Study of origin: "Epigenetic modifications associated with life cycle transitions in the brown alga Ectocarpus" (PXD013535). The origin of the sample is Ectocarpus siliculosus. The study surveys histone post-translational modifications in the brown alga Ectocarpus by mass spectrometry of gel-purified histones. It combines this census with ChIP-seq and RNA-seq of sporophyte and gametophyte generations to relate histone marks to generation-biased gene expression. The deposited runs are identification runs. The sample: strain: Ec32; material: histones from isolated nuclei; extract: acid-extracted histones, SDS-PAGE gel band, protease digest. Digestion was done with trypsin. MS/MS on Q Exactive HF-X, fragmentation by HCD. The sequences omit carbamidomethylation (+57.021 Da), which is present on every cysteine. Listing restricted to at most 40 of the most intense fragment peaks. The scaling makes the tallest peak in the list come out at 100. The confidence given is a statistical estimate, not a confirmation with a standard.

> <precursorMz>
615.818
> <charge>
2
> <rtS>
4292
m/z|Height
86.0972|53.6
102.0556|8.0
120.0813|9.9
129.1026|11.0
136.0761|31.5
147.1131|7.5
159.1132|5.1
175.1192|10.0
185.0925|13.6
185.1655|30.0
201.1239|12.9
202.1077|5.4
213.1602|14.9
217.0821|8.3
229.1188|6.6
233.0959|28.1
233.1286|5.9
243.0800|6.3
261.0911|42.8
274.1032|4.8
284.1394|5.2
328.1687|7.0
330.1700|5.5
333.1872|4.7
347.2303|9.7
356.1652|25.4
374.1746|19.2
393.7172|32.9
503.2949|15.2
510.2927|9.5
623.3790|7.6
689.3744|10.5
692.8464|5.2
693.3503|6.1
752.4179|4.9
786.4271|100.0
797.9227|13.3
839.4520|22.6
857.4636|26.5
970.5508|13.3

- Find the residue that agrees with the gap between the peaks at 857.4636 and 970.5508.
  The gap is 113.0872, which matches leucine or isoleucine (L/I), residue mass 113.0841.

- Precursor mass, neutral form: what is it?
  1229.621 Da [(m/z − 1.00728) × 2].

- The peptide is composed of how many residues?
  A total of 11 residues.

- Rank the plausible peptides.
  EMLAPWGLASR
Estimated probability: 99%
Other contenders: -

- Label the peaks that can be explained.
  y1 at 175.1192 | y3 at 333.1872 | y5 at 503.2949 | y6 at 689.3744 | y7 at 786.4271 | y7++ at 393.7172 | y8 at 857.4636 | y9 at 970.5508 | b2 at 261.0911 | b3 at 374.1746 | y8-H2O at 839.4520 | b2-H2O at 243.0800 | b3-H2O at 356.1652 | a1 at 102.0556 | a2 at 233.0959 | int(PW) at 284.1394 | immonium L/I at 86.0972